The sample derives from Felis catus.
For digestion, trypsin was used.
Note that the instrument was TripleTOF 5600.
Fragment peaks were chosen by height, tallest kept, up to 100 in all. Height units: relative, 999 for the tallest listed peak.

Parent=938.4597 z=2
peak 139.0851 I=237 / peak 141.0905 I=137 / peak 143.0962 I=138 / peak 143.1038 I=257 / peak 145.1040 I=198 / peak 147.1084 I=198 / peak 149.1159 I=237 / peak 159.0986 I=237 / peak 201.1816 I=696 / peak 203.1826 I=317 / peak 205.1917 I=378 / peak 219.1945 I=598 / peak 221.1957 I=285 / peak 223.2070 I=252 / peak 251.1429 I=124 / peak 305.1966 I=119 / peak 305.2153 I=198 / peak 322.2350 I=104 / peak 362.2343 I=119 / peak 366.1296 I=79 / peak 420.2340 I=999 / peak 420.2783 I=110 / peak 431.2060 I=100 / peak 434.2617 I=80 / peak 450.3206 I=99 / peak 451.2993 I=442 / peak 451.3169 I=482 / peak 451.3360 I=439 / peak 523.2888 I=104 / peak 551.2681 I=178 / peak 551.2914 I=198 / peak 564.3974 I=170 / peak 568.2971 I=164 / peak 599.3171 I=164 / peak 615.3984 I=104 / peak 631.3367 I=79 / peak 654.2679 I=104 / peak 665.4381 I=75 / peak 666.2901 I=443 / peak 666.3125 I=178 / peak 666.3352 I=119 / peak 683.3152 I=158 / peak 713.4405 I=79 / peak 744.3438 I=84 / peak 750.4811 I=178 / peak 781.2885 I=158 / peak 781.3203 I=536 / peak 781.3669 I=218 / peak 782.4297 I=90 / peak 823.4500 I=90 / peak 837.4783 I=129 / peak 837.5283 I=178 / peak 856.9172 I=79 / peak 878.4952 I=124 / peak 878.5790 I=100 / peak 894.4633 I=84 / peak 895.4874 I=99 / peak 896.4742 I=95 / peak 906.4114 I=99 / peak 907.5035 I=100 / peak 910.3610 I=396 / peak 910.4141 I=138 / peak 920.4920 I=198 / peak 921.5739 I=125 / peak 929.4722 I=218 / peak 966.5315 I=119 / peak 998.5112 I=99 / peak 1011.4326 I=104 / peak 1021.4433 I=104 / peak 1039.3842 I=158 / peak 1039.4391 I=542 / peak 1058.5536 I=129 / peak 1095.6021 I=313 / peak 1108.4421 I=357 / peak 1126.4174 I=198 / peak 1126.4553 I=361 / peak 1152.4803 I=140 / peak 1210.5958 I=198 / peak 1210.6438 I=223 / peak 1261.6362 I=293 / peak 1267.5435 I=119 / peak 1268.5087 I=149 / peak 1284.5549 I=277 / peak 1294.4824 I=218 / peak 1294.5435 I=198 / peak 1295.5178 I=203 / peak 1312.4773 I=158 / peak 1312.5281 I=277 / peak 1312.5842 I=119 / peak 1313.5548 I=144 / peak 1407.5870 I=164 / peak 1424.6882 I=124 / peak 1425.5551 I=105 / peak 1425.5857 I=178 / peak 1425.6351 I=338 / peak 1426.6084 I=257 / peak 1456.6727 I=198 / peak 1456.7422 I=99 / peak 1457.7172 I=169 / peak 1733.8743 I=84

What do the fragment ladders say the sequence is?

Precursor m/z 938.4597, charge 2+, neutral mass 1874.905 Da.

The y series is read from the C-terminus and starts from water plus a proton (19.018):
y1 451.3169: +432.2991 = K(+304.21)
y2 564.3974: +113.0805 = L/I
y3 750.4811: +186.0837 = W
y4 837.5283: +87.0472 = S
y6 1095.6021: +258.0738 = a gap consistent with E + E
y7 1210.6438: +115.0417 = D
Last y ion to MH+: 665.27 = a gap (residues unknown)

The b series is read from the N-terminus and starts from a proton (1.007):
b1 420.2340: +419.2267 = D with the terminal +304.21
b3 666.3125: +246.0785 = a gap that could be D + M
b4 781.3203: +115.0078 = D
b5 910.3610: +129.0407 = E
b7 1126.4553: +216.0943 = a gap that could be D + T, or E + S
b8 1312.5281: +186.0728 = W
From the final b ion to the whole peptide (MH+ minus water): 545.37 = a gap that could be K(+304.21) + L/I

The complement of y 837.5283 lies 129.03 from b 910.3610: E

The steps fix [iTRAQ8plex]-D<gap 246.0785>DEESWLK[iTRAQ8plex], where a mass stands for residues that they leave open. Any L could be I.

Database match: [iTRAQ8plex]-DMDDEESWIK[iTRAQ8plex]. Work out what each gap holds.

246.0785: MD, 246.067 by calculation
Its calculated mass is 1874.918 Da, and the precursor gives 1874.905.

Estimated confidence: 99%
Ion assignments: 420.2340 [b1]; 451.3169 [y1]; 523.2888 [a2]; 564.3974 [y2]; 666.3125 [b3]; 750.4811 [y3]; 781.3203 [b4]; 837.5283 [y4]; 910.3610 [b5]; 929.4722 [prec-H2O++]; 1039.4391 [b6]; 1095.6021 [y6]; 1108.4421 [b7-H2O]; 1126.4553 [b7]; 1210.6438 [y7]; 1294.5435 [b8-H2O]; 1312.5281 [b8]; 1407.5870 [b9-H2O]; 1425.6351 [b9]; 1456.6727 [y9]